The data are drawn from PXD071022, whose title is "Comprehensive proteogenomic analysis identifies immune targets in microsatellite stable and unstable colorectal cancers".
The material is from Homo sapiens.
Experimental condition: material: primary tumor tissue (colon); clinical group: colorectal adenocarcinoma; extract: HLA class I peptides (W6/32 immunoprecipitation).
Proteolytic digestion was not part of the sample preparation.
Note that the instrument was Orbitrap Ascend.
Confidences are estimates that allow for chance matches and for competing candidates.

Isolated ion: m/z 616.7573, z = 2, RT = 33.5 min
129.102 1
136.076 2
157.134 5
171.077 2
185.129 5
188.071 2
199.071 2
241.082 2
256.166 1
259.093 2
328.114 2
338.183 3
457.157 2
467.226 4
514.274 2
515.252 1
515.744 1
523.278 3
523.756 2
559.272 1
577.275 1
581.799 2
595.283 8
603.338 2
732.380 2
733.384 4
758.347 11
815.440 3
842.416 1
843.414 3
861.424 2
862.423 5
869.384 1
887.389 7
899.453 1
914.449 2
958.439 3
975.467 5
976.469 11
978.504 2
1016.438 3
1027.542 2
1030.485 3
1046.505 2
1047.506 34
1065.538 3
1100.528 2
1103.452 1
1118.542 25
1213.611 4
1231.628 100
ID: ESEEYQERY - secure
PTMs: none; Molecular formula: C52H73N13O22; Monoisotopic mass: 1231.4993 Da; Precursor mass error: +0.6 ppm; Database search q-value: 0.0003; Source protein: Small ribosomal subunit protein mS40 (MRPS18B, Q9Y676); Precursor neutral mass: 1231.500 Da
Peak labels: y2 at 338.183; y3 at 467.226; y4 at 595.283; y5 at 758.347; y6 at 887.389; y7 at 1016.438; y4-H2O at 577.275; y6-H2O at 869.384; b2-H2O at 199.071; b3-H2O at 328.114; b4-H2O at 457.157; immonium Y at 136.076
Probable second peptide in the scan: IAANEENRKW, charge 2, m/z 615.82; its peaks: b2 at 185.129; b3 at 256.166; y4 at 603.338; y5 at 732.380; y6 at 861.424; y7 at 975.467; y8 at 1046.505